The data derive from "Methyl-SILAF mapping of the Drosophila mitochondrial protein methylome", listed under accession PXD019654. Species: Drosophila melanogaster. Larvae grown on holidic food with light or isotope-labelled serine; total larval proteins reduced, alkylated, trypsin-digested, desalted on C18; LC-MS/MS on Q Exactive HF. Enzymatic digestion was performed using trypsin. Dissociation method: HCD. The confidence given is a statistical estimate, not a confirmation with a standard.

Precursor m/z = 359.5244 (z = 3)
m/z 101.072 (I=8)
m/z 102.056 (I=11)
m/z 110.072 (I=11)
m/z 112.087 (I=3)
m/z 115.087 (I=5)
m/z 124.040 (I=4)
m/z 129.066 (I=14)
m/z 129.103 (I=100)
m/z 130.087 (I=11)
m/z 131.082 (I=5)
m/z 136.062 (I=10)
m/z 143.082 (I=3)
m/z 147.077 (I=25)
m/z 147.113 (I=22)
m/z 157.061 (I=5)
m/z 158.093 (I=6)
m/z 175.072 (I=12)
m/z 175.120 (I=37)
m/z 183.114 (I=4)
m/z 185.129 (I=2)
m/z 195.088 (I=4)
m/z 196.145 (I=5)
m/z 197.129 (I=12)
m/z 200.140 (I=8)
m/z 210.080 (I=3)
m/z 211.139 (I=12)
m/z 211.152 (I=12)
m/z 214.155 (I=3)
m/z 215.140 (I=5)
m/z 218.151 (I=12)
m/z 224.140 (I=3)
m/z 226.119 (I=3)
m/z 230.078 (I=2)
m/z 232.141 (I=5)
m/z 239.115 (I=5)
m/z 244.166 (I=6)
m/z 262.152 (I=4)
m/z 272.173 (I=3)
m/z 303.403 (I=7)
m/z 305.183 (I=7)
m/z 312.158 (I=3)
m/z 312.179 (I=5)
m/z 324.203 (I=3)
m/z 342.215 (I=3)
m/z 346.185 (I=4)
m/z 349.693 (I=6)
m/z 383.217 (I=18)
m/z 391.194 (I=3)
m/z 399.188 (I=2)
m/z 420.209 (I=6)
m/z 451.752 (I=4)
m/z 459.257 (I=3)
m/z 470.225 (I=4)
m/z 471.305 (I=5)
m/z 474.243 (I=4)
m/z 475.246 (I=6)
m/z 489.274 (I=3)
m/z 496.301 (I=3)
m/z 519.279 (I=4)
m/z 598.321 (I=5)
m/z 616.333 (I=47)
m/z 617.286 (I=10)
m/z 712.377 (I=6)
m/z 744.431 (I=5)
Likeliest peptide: SSSAKPVDSAK
Confidence: 0.99
Lower-ranked matches: none
Theoretical neutral mass: 1075.5510 Da
Precursor mass error: +0.4 ppm
Bonds covered: 8 of 10
Protein's organism: Drosophila melanogaster
Measured neutral mass: 1075.551 Da
Peptide ends: one end was not made by the enzyme
Order not fixed by the main ion series: S3-A4
Labelled peaks: y1 (147.113), y2 (218.151), y3 (305.183), y4 (420.209), y5 (519.279), y6 (616.333), y7 (744.431), y9++ (451.752), b2 (175.072), y1-H2O (129.103), y1-NH3 (130.087), y2-H2O (200.140), y6-H2O (598.321), b2-H2O (157.061), a2 (147.077), int PVD (312.158), int PVDS (399.188), int PVDSA (470.225)